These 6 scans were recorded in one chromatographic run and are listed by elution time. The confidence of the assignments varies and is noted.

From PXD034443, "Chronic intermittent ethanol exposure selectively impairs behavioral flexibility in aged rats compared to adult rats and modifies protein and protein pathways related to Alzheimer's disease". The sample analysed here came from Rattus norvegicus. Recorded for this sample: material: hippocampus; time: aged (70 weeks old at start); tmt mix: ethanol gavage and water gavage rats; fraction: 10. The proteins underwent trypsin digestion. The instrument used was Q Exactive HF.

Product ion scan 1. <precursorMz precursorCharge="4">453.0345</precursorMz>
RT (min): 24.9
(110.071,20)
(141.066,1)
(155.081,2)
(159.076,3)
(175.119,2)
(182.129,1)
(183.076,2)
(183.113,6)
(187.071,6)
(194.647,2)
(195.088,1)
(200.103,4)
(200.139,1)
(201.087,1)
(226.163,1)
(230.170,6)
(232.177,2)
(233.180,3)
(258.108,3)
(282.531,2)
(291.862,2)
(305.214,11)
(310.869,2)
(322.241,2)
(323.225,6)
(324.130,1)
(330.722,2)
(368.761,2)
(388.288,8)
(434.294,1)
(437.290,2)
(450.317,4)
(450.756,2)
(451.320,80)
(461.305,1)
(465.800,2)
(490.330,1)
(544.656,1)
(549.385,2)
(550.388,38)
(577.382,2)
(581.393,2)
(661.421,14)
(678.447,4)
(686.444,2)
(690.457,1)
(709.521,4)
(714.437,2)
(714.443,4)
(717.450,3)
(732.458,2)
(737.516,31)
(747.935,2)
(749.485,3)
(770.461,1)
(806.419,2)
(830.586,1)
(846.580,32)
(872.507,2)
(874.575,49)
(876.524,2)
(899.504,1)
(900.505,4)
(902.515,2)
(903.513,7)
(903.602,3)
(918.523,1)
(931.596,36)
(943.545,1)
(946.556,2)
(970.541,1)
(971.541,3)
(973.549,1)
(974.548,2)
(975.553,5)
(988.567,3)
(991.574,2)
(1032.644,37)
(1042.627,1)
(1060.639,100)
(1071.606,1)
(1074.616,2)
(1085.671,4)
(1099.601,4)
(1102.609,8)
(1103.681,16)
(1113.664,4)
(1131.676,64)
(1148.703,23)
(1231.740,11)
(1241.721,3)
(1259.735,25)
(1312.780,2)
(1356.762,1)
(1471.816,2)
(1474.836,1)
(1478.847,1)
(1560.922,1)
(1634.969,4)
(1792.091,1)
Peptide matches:
1) [+304.2071]-K[+304.2071]HGEAQVK[+304.2071] (near certain, 99%)
Theoretical neutral mass: 1808.1090 Da
Error: -0.1 ppm
Fragment matches: 110.07 [imm. H] | 159.08 [internal GE-CO] | 183.08 [internal EA-H2O] | 187.07 [internal GE] | 195.09 [internal HG] | 200.10 [internal AQ] | 201.09 [internal EA] | 226.16 [y1 2+] | 258.11 [internal GEA] | 305.21 [tag ion] | 324.13 [internal HGE] | 434.29 [y1-NH3] | 451.32 [y1] | 550.39 [y2] | 661.42 [y3-NH3] | 678.45 [y3] | 709.52 [a1] | 732.46 [y4-NH3] | 737.52 [b1] | 749.49 [y4] | 846.58 [a2] | 874.58 [b2] | 903.60 [a3] | 918.52 [y6-NH3] | 931.60 [b3] | 1032.64 [a4] | 1042.63 [b4-H2O] | 1060.64 [b4] | 1103.68 [a5] | 1113.66 [b5-H2O] | 1131.68 [b5] | 1231.74 [a6] | 1241.72 [b6-H2O] | 1259.74 [b6]

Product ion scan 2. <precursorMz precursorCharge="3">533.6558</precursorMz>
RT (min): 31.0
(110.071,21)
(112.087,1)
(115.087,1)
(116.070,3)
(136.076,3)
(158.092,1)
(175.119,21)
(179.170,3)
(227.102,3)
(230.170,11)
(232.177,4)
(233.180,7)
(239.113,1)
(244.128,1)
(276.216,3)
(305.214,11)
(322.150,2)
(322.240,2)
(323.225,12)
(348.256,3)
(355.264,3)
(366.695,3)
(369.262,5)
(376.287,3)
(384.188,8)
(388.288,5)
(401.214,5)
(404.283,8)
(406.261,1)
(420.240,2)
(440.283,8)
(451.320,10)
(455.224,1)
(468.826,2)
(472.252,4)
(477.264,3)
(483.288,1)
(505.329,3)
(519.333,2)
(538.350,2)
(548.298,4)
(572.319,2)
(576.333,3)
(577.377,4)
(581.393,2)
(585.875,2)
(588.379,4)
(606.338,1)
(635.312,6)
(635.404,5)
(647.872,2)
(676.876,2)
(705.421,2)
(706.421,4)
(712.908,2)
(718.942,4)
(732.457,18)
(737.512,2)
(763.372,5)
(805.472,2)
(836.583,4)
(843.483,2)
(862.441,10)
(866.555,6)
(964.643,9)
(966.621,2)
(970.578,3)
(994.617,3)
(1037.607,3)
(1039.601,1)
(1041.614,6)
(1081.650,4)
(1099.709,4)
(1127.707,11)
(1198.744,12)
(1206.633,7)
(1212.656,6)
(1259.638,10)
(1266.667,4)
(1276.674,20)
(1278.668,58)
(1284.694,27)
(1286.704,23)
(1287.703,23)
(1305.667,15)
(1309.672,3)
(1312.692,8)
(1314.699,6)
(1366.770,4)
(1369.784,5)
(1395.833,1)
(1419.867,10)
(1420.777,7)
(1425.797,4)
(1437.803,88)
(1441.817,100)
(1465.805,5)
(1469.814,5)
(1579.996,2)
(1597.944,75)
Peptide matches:
1) [+304.2071]-K[+304.2071]VQYAPER (very likely, 90%)
Theoretical neutral mass: 1597.9437 Da
Error: +1.2 ppm
Fragment matches: 112.09 [imm. R-NH3] | 136.08 [imm. Y] | 158.09 [y1-NH3] | 175.12 [y1] | 305.21 [tag ion] | 369.26 [b1 2+] | 384.19 [y3-NH3] | 401.21 [y3] | 455.22 [y4-NH3] | 472.25 [y4] | 635.31 [y5] | 737.51 [b1] | 763.37 [y6] | 836.58 [b2] | 862.44 [y7] | 964.64 [b3] | 1099.71 [a4] | 1127.71 [b4] | 1198.74 [b5]

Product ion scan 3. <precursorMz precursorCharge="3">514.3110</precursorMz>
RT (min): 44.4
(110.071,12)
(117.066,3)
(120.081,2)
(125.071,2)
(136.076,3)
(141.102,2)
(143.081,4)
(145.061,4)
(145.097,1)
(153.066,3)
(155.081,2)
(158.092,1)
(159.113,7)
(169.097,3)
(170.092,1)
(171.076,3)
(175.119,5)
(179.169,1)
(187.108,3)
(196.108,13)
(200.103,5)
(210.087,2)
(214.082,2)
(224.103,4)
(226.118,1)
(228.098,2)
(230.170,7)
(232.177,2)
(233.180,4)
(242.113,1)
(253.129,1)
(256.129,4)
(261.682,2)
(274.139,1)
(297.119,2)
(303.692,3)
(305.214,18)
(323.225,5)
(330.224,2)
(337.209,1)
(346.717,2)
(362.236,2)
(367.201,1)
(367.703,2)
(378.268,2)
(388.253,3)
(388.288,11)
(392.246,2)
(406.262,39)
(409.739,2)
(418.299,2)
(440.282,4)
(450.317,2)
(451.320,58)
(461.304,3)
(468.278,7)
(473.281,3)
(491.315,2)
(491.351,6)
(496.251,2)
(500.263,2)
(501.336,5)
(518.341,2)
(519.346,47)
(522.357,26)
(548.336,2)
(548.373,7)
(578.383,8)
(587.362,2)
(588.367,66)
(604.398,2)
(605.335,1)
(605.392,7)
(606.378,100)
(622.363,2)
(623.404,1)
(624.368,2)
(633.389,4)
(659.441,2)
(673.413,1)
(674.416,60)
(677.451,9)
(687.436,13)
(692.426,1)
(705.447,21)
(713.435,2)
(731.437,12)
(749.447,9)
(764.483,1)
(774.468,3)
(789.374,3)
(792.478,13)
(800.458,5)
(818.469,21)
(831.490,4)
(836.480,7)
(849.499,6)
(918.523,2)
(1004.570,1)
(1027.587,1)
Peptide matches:
1) [+304.2071]-TISVSGS[-18.0106]TAK[+304.2071] (likely, 70%)
2) [+304.2071]-TISVSGST[-18.0106]AK[+304.2071] (long shot, 20%)
Fragment matches (top candidate): 117.07 [internal SG-CO] | 143.08 [internal S[-18.0106]T-CO] | 145.06 [internal SG] | 153.07 [internal S[-18.0106]T-H2O] | 159.11 [internal SV-CO] | 169.10 [internal SV-H2O] | 171.08 [internal S[-18.0106]T] | 187.11 [internal SV] | 210.09 [internal GS[-18.0106]T-H2O] | 214.08 [internal SGS[-18.0106]] | 224.10 [internal S[-18.0106]TA-H2O] | 228.10 [internal GS[-18.0106]T] | 242.11 [internal S[-18.0106]TA] | 256.13 [internal SVS-H2O] | 261.68 [y2 2+] | 274.14 [internal SVS] | 303.69 [y3-NH3 2+] | 305.21 [tag ion] | 346.72 [y4 2+] | 378.27 [a1] | 406.26 [b1] | 409.74 [y6-H2O 2+] | 451.32 [y1] | 468.28 [y7 2+] | 491.35 [a2] | 501.34 [b2-H2O] | 519.35 [b2] | 522.36 [y2] | 578.38 [a3] | 588.37 [b3-H2O] | 605.39 [y3-H2O] | 606.38 [b3] | 623.40 [y3] | 674.42 [y4-H2O] | 677.45 [a4] | 687.44 [b4-H2O] | 692.43 [y4] | 705.45 [b4] | 731.44 [y5-H2O] | 749.45 [y5] | 764.48 [a5] | 774.47 [b5-H2O] | 792.48 [b5] | 818.47 [y6-H2O] | 831.49 [b6-H2O] | 836.48 [y6] | 849.50 [b6] | 918.52 [b7] | 1004.57 [y8-H2O]

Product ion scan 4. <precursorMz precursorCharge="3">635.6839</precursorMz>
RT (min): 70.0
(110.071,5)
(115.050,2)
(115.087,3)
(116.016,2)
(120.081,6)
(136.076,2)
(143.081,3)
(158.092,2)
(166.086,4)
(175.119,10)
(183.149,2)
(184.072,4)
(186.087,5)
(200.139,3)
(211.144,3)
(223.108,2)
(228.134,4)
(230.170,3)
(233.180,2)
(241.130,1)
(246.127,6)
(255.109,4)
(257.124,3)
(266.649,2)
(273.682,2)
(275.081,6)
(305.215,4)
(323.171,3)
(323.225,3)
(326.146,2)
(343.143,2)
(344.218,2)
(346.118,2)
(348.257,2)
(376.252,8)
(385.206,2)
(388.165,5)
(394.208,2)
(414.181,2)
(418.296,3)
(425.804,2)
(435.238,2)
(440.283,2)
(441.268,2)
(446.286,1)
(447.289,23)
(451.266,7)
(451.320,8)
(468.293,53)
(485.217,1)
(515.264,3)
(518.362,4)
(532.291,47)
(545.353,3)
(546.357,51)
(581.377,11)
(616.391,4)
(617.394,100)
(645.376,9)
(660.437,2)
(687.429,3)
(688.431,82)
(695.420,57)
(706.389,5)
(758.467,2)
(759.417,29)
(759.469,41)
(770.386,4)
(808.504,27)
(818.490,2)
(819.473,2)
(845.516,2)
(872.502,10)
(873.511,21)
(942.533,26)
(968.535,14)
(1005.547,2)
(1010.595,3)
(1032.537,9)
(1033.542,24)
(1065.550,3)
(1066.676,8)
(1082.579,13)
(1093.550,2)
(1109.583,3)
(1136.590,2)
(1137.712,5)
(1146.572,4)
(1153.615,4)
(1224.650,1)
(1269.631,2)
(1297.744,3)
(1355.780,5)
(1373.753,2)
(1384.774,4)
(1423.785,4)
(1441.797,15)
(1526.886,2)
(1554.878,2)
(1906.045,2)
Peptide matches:
1) [+304.2071]-AAVAAANC[+57.0215]INIPLM[+15.9949]R (near certain, 99%)
Theoretical neutral mass: 1904.0297 Da
Error: +0.1 ppm
Fragment matches: 115.09 [internal AA-CO] | 143.08 [internal AA] | 158.09 [y1-NH3] | 175.12 [y1] | 183.15 [internal IP-CO] | 186.09 [internal AN] | 200.14 [internal IN-CO] | 211.14 [internal IP] | 228.13 [internal IN] | 257.12 [internal AAN] | 266.65 [y4 2+] | 275.08 [internal NC[+57.0215]] | 305.22 [tag ion] | 346.12 [internal ANC[+57.0215]] | 348.26 [a1] | 376.25 [b1] | 388.17 [internal NC[+57.0215]I] | 435.24 [y3] | 447.29 [b2] | 468.29 [y4-CH4SO] | 515.26 [y4-NH3] | 518.36 [a3] | 532.29 [y4] | 546.36 [b3] | 581.38 [y5-CH4SO] | 617.39 [b4] | 645.38 [y5] | 660.44 [a5] | 688.43 [b5] | 695.42 [y6-CH4SO] | 759.42 [y6] | 759.47 [b6] | 808.50 [y7-CH4SO] | 845.52 [a7] | 872.50 [y7] | 873.51 [b7] | 968.54 [y8-CH4SO] | 1005.55 [a8] | 1032.54 [y8] | 1033.54 [b8] | 1082.58 [y9-CH4SO] | 1146.57 [y9] | 1153.62 [y10-CH4SO] | 1224.65 [y11-CH4SO] | 1373.75 [b11]

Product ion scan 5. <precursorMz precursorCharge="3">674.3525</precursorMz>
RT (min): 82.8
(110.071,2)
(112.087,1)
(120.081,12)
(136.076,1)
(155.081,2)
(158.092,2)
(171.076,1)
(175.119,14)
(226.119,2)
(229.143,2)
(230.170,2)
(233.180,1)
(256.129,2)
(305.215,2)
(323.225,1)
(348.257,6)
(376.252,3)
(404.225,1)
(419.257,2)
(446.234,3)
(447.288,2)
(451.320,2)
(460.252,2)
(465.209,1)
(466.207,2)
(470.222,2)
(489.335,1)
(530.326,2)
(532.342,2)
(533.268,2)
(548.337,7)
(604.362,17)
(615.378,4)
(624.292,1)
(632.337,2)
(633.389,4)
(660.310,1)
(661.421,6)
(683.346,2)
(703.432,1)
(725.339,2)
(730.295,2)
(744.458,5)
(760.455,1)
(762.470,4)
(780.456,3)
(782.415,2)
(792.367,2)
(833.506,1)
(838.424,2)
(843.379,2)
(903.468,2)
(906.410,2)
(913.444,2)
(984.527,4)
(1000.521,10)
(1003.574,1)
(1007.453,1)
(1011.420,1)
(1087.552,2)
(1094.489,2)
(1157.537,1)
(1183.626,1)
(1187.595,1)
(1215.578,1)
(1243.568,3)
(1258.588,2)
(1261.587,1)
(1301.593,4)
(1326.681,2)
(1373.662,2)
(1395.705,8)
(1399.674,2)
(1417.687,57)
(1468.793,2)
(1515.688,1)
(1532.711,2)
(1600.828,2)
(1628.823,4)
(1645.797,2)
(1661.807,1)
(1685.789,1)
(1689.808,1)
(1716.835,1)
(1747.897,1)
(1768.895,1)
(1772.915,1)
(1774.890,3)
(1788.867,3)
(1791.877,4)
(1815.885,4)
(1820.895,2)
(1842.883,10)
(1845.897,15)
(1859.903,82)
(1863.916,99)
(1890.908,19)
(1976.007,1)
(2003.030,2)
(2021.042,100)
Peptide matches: none found

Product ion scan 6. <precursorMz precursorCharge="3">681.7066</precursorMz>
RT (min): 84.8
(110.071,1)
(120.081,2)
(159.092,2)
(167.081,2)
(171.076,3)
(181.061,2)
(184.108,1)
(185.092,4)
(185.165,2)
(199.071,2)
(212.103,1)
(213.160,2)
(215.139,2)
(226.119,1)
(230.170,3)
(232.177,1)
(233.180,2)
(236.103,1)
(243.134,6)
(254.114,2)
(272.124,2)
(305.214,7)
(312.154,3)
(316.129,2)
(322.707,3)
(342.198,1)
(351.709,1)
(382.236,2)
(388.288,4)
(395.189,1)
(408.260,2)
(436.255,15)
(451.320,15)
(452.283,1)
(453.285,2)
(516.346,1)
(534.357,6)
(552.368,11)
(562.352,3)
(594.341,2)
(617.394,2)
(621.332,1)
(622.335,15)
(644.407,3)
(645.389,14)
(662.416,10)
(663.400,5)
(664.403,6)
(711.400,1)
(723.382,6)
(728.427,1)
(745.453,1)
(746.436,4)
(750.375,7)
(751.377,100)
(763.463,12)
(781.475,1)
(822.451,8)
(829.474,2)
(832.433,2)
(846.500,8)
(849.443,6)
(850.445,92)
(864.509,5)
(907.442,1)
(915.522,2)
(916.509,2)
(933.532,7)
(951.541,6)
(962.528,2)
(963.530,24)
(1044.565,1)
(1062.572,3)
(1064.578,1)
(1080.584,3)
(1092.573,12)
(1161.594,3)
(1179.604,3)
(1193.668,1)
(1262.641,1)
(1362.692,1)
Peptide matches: no peptide assigned